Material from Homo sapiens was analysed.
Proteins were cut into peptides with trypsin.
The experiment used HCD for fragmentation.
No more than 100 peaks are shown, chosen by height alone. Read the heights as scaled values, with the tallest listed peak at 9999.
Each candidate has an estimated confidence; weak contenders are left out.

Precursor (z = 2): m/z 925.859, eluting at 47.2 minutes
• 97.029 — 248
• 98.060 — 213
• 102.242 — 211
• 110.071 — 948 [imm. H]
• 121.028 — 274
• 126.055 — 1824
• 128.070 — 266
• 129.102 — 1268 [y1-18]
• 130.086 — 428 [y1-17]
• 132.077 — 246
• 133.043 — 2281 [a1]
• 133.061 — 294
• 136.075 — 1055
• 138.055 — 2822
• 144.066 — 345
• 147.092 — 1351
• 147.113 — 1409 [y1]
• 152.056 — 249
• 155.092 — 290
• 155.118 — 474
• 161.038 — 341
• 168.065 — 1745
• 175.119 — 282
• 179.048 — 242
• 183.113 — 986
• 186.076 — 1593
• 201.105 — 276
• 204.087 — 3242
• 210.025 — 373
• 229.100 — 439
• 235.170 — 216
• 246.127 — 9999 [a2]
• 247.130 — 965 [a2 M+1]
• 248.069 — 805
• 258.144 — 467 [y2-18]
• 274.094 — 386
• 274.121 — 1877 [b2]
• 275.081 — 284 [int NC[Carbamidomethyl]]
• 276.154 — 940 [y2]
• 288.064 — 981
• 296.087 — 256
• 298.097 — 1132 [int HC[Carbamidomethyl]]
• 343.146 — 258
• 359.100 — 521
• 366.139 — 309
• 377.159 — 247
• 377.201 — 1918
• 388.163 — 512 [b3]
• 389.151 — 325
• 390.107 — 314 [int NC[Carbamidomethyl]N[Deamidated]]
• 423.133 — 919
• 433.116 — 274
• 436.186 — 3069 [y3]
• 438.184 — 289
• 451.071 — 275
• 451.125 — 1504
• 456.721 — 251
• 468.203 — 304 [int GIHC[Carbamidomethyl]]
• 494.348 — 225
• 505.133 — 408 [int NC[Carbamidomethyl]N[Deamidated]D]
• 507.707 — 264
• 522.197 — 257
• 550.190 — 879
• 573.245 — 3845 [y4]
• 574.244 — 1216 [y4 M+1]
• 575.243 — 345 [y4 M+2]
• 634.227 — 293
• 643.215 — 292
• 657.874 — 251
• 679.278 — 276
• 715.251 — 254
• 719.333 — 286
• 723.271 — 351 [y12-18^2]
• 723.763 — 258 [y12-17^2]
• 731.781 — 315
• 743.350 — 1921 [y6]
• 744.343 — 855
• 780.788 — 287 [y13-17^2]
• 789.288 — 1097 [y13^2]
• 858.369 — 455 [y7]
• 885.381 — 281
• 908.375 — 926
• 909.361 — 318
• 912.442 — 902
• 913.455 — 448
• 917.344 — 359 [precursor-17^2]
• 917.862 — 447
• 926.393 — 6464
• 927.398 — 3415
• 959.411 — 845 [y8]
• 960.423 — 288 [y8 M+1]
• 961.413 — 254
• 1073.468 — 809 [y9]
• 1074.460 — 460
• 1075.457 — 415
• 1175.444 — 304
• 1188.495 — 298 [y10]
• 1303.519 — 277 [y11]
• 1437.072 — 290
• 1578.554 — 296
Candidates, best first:
  C[Carbamidomethyl]LNC[Carbamidomethyl]N[Deamidated]DNTDGIHC[Carbamidomethyl]EK	probable
  C[Carbamidomethyl]LN[Deamidated]C[Carbamidomethyl]NDNTDGIHC[Carbamidomethyl]EK	unlikely
These differ only in where the modification sits.
Modified residues: carbamidomethylation on C1, carbamidomethylation on C4, deamidation on N5 and carbamidomethylation on C13 | Bond coverage: 12 of 14 | Protein match: Laminin subunit gamma-2 (LAMC2, Q13753) | Location: 53-67